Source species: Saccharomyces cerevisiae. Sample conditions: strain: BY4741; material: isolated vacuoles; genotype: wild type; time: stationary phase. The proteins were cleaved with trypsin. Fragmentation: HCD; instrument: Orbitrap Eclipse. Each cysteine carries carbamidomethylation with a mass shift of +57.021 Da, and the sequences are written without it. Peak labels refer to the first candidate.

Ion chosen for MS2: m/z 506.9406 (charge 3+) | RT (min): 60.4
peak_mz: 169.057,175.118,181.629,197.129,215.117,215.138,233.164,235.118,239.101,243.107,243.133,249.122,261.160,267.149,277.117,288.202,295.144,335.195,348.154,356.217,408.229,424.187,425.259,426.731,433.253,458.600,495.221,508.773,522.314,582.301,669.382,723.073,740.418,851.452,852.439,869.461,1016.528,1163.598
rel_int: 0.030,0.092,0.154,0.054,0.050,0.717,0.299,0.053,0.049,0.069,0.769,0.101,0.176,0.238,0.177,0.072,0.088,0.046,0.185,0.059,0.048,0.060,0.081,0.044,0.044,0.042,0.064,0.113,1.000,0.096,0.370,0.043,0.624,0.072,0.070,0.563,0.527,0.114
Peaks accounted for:
- y(1), 175.12
- y(2), 288.20
- y(3), 425.26
- y(4), 522.31
- y(5), 669.38
- y(5) 2+, 335.20
- y(6), 740.42
- y(7), 869.46
- y(8), 1016.53
- y(8) 2+, 508.77
- y(9), 1163.60
- y(9) 2+, 582.30
- b(2), 243.13
- b(3), 356.22
- y(7)-H2O, 851.45
- y(7)-NH3, 852.44
- a(2), 215.14
- internal-LF-CO, 233.16
- internal-PH, 235.12
- internal-FE-CO, 249.12
- internal-LF, 261.16
- internal-FF-CO, 267.15
- internal-FE, 277.12
- internal-FF, 295.14
- internal-FEA, 348.15
- internal-LFF, 408.23
- internal-FFE, 424.19
- internal-FFEA, 495.22
Candidate: LELFFEAFPHLR (prob. 0.99)
Mods: none
Chemical formula: C75H107N17O17
Theoretical neutral mass: 1517.8031 Da
Mass error: -2.0 ppm
Matched intensity: 92%
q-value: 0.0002
Protein: Vacuolar serine-type carboxypeptidase ATG42 (ATG42, P38109)
Location: 198-209
Species: Saccharomyces cerevisiae
Specificity: one end was not made by the enzyme
Stretches of unproven order: L1-E2